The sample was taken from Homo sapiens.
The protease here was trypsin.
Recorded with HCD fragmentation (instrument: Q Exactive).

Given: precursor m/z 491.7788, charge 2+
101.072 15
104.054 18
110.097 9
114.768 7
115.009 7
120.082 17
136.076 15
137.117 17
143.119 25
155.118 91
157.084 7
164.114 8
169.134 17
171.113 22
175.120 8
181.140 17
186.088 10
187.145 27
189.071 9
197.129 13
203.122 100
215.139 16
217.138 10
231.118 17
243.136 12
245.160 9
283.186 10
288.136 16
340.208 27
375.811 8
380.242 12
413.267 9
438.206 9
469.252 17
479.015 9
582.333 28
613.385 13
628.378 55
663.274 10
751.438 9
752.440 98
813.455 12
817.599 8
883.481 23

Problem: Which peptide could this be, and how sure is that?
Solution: VMGLIEGQK[Label:13C(6)15N(2)]
ID confidence: high, 99%

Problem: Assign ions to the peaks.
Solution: 203.122 a_2 | 752.440 y_7 | 582.333 y_5 | 340.208 y_3 | 883.481 y_8 | 104.054 immonium M | 469.252 y_4 | 231.118 b_2 | 137.117 y_1-H2O | 288.136 b_3 | 101.072 immonium Q | 283.186 y_2

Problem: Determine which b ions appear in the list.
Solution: b2 and b3.

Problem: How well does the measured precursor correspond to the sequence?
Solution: m/z (calc) = 491.7777; error = +2.2 ppm.